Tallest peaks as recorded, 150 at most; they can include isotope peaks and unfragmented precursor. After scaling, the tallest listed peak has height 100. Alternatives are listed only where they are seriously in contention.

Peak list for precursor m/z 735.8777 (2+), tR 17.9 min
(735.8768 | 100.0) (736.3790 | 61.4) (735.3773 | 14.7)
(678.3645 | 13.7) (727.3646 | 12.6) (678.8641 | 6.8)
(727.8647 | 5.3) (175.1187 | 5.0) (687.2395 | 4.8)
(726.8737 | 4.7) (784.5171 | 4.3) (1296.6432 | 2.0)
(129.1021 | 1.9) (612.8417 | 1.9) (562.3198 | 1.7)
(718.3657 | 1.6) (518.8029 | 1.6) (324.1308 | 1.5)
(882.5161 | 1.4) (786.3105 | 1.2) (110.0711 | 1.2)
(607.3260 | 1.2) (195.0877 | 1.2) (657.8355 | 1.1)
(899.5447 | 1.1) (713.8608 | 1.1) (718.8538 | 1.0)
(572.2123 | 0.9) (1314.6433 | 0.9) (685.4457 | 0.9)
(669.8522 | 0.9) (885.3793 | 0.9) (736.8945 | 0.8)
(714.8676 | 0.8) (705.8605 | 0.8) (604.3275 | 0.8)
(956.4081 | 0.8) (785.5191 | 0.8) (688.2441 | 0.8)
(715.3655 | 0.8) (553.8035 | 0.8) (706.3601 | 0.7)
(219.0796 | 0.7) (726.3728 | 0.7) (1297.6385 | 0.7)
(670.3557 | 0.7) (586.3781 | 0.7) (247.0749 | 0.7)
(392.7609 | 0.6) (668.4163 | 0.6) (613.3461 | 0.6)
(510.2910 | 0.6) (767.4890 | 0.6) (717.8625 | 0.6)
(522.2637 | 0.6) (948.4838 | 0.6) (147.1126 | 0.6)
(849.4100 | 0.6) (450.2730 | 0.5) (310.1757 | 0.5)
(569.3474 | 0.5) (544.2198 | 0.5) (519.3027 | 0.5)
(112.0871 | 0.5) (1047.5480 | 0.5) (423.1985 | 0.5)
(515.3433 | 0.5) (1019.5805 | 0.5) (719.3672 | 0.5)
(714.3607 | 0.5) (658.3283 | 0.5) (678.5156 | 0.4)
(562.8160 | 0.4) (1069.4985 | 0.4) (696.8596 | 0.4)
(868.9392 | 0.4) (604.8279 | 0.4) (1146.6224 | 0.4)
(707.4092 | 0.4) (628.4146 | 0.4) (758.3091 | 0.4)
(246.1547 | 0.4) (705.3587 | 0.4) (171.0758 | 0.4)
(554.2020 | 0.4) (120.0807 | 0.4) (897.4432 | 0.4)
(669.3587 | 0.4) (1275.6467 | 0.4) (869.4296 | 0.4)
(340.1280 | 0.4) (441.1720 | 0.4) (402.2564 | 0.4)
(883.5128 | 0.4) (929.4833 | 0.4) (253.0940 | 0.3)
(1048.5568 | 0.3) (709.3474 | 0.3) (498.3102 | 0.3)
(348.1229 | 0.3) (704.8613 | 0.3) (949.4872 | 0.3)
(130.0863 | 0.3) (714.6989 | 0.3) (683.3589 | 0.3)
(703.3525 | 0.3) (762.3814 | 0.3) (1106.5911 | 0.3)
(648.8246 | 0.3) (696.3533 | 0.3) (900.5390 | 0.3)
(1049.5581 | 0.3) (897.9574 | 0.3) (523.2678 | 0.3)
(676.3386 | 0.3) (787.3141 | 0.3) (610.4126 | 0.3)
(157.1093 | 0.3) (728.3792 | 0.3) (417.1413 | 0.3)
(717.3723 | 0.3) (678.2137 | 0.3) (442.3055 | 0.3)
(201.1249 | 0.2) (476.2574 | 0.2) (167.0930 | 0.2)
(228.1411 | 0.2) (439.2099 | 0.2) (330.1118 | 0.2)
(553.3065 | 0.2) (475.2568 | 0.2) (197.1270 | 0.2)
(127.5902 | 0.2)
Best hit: DMTSHDVVAIARR - confident, 99%
Mods: none | Chemical formula: C60H103N21O20S | Precursor mass error: -0.0 ppm | Matched intensity: 83% | Backbone bonds with an ion: 11 of 12 | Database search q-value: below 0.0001 | Species: Akkermansia muciniphila | Observed mass: 1469.741 Da | Residues the ladder does not order: A11-R12
Assigned peaks: 735.8768: parent 2+ | 736.3790: parent 2+ isotope | 678.3645: y12 2+ | 727.3646: parent-NH3 2+ | 678.8641: y12 2+ isotope | 727.8647: parent-NH3 2+ isotope | 175.1187: y1 | 687.2395: b6 | 726.8737: parent-H2O 2+ | 784.5171: y7 | 1296.6432: b12 | 612.8417: y11 2+ | 562.3198: y10 2+ | 518.8029: y9 2+ | 882.5161: y8-NH3 | 786.3105: b7 | 110.0711: imm H | 899.5447: y8 | 572.2123: b5 | 685.4457: y6 | 669.8522: y12-NH3 2+ | 885.3793: b8 | 604.3275: y11-NH3 2+ | 956.4081: b9 | 785.5191: y7 isotope | 688.2441: b6 isotope | 553.8035: y10-NH3 2+ | 219.0796: a2 | 1297.6385: b12 isotope | 670.3557: y12-NH3 2+ isotope | 586.3781: y5 | 247.0749: b2 | 392.7609: y7 2+ | 668.4163: y6-NH3 | 613.3461: y11 2+ isotope | 510.2910: y9-NH3 2+ | 767.4890: y7-NH3 | 450.2730: y8 2+ | 569.3474: y5-NH3 | 544.2198: a5 | 519.3027: y9 2+ isotope | 112.0871: imm R-NH3 | 515.3433: y4 | 1019.5805: y9-NH3 | 562.8160: y10 2+ isotope | 1069.4985: b10 | 604.8279: y11-NH3 2+ isotope | 758.3091: a7 | 554.2020: b5-H2O | 669.3587: y12-H2O 2+ | 340.1280: internal-SHD | 441.1720: internal-TSHD | 402.2564: y3 | 883.5128: y8-NH3 isotope | 253.0940: internal-HD | 498.3102: y4-NH3 | 348.1229: b3 | 648.8246: b12 2+ | 787.3141: b7 isotope | 157.1093: y1-H2O | 417.1413: b4-H2O | 330.1118: b3-H2O

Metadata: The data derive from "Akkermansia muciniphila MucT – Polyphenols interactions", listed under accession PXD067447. This one is from Akkermansia muciniphila ATCC BAA-835. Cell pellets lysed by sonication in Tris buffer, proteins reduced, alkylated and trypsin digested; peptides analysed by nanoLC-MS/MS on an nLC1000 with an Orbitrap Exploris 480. Experimental condition: strain: MucT (ATCC BAA-835); material: cells; medium: basal medium; treatment: vehicle control; time: 21 h. The proteins underwent trypsin digestion. The mass spectrometer used was Orbitrap Exploris 480, with HCD as the fragmentation method.